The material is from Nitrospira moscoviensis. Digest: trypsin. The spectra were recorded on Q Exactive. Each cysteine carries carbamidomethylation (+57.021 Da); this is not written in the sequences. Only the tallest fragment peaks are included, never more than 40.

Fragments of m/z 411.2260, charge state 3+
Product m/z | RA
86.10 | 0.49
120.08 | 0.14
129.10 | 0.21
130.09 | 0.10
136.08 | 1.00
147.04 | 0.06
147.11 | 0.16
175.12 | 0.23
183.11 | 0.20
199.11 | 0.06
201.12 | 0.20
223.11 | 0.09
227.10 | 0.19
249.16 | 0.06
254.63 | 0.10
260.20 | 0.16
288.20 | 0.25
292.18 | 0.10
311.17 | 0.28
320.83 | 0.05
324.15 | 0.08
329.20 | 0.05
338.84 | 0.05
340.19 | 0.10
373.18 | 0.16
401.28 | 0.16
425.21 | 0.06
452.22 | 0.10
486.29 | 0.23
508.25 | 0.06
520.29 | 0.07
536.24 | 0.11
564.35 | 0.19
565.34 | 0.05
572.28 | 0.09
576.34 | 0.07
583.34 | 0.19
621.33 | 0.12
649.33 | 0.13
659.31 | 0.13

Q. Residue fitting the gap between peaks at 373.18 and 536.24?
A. The distance between the peaks is 163.06, which fits the residue mass of tyrosine (Y), 163.06.

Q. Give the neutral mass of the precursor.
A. Mass (neutral) 1230.656 Da, computed as (m/z − 1.00728) × 3.

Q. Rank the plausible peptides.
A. TDRYLPPELK
Match confidence: 99%

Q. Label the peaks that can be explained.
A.
147.11: y1
260.20: y2
486.29: y4
583.34: y5
292.18: y5^2
373.18: b3
536.24: b4
649.33: b5
129.10: y1-H2O
130.09: y1-NH3
508.25: a4
621.33: a5
199.11: int PE-CO
227.10: int PE
324.15: int PPE
340.19: int PEL
86.10: imm L/I
136.08: imm Y

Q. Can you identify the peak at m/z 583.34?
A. Ion: y5. m/z: 583.34. Corresponds to the last 5 residues (PPELK), charge 1+.

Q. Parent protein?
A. CTP synthase (pyrG, A0A0K2GFH0), residues 211 to 220.

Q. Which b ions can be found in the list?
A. b3, b4 and b5.